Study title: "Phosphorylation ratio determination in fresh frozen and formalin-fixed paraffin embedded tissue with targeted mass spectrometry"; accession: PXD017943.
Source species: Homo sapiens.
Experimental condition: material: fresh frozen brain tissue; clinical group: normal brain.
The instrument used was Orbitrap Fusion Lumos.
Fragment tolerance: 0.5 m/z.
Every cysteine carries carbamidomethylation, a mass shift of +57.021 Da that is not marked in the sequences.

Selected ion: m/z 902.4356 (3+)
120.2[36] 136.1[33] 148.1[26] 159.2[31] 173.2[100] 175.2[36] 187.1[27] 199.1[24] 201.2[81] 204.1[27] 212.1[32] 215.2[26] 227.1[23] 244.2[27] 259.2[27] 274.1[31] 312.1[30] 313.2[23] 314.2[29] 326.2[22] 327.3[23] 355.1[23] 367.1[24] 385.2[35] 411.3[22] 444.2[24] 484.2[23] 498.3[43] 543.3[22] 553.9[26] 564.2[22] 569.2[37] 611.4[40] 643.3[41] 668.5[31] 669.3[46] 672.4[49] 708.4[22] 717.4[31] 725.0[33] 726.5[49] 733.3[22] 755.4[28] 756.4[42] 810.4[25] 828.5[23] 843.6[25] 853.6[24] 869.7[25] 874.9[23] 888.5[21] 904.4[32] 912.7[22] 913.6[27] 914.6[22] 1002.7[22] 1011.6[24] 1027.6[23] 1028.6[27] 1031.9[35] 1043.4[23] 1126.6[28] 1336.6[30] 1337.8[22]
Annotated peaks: [(175.2, "y1"), (312.1, "y2"), (411.3, "y3"), (672.4, "y5"), (1126.6, "y9"), (1336.6, "y11"), (726.5, "y12(2+)"), (1031.9, "y17(2+)"), (201.2, "b2"), (314.2, "b3"), (1028.6, "b9"), (755.4, "y6-H3PO4"), (725.0, "b13-H2O(2+)"), (173.2, "a2"), (1011.6, "y8 or b9-NH3"), (120.2, "imm. F"), (159.2, "imm. W"), (1337.8, "y11 iso1")]
Plausible peptides: {"SILTDNPTWIIDPIDGTT[Phospho]NFVHR": "80%", "SILTDNPTWIIDPIDGT[Phospho]TNFVHR": "15%"}
The site of the modification is ambiguous.